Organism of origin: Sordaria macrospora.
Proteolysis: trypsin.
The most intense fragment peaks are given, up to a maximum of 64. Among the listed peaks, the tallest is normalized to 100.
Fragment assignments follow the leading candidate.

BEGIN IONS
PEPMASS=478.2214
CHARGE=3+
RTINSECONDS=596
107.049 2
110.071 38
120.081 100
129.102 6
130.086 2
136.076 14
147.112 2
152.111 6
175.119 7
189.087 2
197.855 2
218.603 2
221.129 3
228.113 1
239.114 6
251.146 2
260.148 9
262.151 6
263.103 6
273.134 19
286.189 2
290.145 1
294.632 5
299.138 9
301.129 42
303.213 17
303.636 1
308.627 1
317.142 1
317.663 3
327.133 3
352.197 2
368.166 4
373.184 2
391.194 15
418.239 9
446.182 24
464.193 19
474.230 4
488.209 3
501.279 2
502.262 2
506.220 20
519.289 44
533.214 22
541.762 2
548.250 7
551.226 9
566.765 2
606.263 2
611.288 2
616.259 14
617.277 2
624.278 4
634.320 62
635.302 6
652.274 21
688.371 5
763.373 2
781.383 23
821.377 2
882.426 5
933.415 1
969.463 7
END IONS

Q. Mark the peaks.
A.
147.112,y1
303.213,y2
152.111,y2^2+
418.239,y3
519.289,y4
260.148,y4^2+
634.320,y5
317.663,y5^2+
781.383,y6
391.194,y6^2+
882.426,y7
969.463,y8
566.765,y9^2+
301.129,b2
464.193,b3
551.226,b4
652.274,b5
129.102,y1-18
130.086,y1-17
286.189,y2-17
501.279,y4-18
502.262,y4-17
251.146,y4-18^2+
763.373,y6-18
446.182,b3-18
533.214,b4-18
273.134,a2
624.278,a5
189.087,int(ST)
263.103,int(FD)
299.138,int(YY-28)
327.133,int(YY)
373.184,int(TDR)
488.209,int(DTDR)
110.071,imm(H)
120.081,imm(F)
136.076,imm(Y)

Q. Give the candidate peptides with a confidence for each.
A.
1) HYYSTFDTDRK (99%)